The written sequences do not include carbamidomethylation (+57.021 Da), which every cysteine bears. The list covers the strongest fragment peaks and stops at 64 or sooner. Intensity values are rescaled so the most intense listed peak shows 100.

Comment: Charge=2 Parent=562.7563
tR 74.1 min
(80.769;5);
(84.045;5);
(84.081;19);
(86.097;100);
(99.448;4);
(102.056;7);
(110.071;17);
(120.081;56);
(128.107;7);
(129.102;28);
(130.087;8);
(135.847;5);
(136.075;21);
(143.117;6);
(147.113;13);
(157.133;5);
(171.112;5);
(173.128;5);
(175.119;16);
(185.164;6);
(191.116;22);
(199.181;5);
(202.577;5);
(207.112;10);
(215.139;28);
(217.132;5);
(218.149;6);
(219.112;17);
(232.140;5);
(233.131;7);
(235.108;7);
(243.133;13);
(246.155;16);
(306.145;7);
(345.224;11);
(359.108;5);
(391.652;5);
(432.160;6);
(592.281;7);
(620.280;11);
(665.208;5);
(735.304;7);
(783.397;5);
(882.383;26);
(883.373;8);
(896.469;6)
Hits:
1) IEFDCDGIR	0.99
Mods: only the fixed ones; Theoretical neutral mass: 1123.4968 Da; Error: +1.1 ppm; Share of listed intensity explained: 49%; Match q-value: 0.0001; Taxon: Bacillus atrophaeus; Measured neutral mass: 1123.498 Da; Order not fixed by the main ion series: I1-E2, C5-D6, G7-I8
Marked peaks:
175.119  y1
345.224  y3
620.280  y5
735.304  y6
882.383  y7
243.133  b2
215.139  a2
143.117  internal GI-CO
171.112  internal GI
84.045  E-H2O immonium
86.097  L/I immonium
102.056  E immonium
120.081  F immonium

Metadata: Organism: Bacillus atrophaeus ATCC 9372. Sample conditions: strain: ATCC 9372; material: spores; extract: SDS-PAGE single band, trypsin digest. Proteins were digested with trypsin. The mass spectrometer was Q Exactive HF.